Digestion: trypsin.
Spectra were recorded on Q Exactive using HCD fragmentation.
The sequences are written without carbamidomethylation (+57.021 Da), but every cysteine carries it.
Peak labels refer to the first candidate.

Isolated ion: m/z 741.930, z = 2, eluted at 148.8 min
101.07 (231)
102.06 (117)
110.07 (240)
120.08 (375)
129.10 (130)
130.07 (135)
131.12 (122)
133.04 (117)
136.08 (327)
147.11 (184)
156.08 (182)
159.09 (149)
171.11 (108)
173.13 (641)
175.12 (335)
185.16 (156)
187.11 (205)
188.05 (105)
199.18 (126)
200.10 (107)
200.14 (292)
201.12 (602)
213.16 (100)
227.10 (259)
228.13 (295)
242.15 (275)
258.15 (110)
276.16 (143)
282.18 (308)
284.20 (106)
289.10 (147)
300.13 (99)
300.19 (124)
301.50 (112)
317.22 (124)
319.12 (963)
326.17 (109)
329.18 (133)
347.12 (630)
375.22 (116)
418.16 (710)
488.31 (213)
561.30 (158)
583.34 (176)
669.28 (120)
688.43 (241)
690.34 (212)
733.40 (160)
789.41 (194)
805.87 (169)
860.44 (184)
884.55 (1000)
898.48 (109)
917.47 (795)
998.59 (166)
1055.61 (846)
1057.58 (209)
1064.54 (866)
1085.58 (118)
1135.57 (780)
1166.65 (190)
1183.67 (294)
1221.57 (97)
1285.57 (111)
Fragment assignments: 884.55 is y8; 1055.61 is y10; 282.18 is b3-H2O; 1183.67 is y11; 688.43 is y6; 101.07 is Imm-Q; 488.31 is y4; 187.11 is b2; 1166.65 is y11-NH3; 147.11 is y1; 583.34 is y11-H2O++; 998.59 is y9; 276.16 is y2; 129.10 is y1-H2O; 300.19 is b3; 102.06 is Imm-E; 375.22 is y3; 258.15 is y2-H2O; 300.13 is internal-QGN
Candidate: VSIQGNPVSILVEK [very strong, 99%]
PTMs: none
Explained intensity: 28%
Bond coverage: 10 of 13
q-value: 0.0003